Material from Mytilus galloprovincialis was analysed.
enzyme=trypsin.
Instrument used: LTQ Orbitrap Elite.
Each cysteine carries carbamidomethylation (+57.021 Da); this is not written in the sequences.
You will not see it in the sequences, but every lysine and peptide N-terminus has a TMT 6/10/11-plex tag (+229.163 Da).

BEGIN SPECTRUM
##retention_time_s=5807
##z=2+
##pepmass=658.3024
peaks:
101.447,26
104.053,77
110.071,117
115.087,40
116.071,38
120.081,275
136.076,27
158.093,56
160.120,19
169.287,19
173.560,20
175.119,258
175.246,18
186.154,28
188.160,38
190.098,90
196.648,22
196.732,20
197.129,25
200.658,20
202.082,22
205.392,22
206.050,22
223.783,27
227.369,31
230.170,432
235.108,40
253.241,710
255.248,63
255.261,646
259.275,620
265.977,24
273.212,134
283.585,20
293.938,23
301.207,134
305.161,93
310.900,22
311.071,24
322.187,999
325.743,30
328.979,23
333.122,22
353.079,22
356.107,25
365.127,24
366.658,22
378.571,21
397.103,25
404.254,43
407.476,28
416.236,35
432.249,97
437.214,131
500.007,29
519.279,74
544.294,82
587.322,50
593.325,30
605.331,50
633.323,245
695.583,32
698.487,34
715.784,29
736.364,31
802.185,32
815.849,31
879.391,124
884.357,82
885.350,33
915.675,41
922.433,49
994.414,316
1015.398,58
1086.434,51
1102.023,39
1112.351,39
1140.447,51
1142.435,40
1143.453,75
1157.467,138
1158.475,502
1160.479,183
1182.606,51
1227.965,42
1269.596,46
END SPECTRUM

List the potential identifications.
  AMSNMDDFR (confidence 99%)

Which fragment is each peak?
322.187 y2+ | 230.170 tag ion | 994.414 b7+ | 120.081 F immonium | 175.119 y1+ | 633.323 b4+ | 273.212 a1+ | 301.207 b1+ | 437.214 y3+ | 879.391 b6+ | 432.249 b2+ | 305.161 y2-NH3+ | 884.357 y7+ | 104.053 M immonium | 519.279 b3+ | 1015.398 y8+ | 158.093 y1-NH3+ | 605.331 a4+ | 404.254 a2+ | 333.122 int(MSN)

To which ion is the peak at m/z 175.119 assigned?
m/z 175.119 is assigned as y1+, that is, the last residue (R), charge 1+.

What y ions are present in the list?
y1, y2, y3, y7 and y8.